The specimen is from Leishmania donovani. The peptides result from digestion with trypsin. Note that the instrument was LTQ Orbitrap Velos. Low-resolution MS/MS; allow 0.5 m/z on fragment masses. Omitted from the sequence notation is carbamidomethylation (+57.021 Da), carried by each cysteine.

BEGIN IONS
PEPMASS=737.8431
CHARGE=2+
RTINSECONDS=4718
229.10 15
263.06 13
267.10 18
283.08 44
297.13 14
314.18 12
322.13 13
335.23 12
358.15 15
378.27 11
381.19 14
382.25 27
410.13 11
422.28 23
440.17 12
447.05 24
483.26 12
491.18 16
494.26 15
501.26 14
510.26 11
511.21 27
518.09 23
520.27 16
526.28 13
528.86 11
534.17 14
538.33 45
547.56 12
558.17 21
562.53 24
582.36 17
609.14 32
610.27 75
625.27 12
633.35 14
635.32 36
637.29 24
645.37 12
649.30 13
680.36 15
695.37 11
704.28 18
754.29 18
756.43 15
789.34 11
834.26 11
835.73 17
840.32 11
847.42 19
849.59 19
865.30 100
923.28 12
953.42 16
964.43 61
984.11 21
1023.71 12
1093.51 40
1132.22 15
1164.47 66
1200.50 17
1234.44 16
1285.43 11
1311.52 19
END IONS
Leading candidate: YFAEVE[+14.0157]SGSDTQK
Match probability: 0.90
Elemental formula: C64H95N15O25
Calculated monoisotopic mass: 1473.6624 Da
Precursor mass error: +6.3 ppm
Backbone bonds with an ion: 7 of 12
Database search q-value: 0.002
Precursor neutral mass: 1473.672 Da
Stretches of unproven order: Y1-F2, E6-S7, G8-S9, D10-T11, Q12-K13
Peak annotations: 283.08 is a2, 358.15 is y3-H2O, 382.25 is b3, 491.18 is y4, 511.21 is b4, 538.33 is y10-H2O 2+, 582.36 is a5, 610.27 is b5, 635.32 is y6, 704.28 is y7-H2O, 840.32 is b7, 865.30 is y8, 964.43 is y9, 1093.51 is y10, 1164.47 is y11, 1200.50 is b11, 1311.52 is y12 or b12-NH3